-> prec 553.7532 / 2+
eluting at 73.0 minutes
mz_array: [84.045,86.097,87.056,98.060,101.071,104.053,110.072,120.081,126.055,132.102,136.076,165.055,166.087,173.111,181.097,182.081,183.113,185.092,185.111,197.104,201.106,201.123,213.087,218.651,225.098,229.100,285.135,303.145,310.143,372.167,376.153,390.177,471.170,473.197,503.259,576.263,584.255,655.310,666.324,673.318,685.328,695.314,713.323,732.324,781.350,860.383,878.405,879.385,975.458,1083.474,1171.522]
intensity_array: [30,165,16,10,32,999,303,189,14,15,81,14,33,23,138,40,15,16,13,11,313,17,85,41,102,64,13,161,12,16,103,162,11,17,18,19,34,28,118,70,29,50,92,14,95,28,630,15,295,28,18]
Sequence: MPPDYISHF
Posterior probability: 0.99
Mods: none; Molecular formula: C52H71N11O14S; Share of listed intensity explained: 86%; Bonds covered: 8 of 8; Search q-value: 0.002; Protein: Inositol polyphosphate 4-phosphatase type II (INPP4B, O15327)
Annotation: imm L/I = 86.097; imm M = 104.053; imm H = 110.072; imm F = 120.081; imm Y = 136.076; y1 = 166.087; internal IS-H2O = 183.113; internal PD-CO = 185.092; internal SH-CO = 197.104; a2 = 201.106; internal IS = 201.123; internal PD = 213.087; internal SH = 225.098; b2 = 229.100; y2-H2O = 285.135; y2 = 303.145; y3-H2O = 372.167; internal PDY = 376.153; y3 = 390.177; y4 = 503.259; internal PDYIS = 576.263; y5 = 666.324; internal PPDYIS = 673.318; internal PDYISH = 713.323; y6 = 781.350; y7 = 878.405; y8 = 975.458

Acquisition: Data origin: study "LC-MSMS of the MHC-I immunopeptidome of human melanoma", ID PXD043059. The sample comes from Homo sapiens. Conditions of this sample: extract: MHC class I immunoprecipitated peptides. There was no protease digestion in this experiment. Instrument: orbitrap.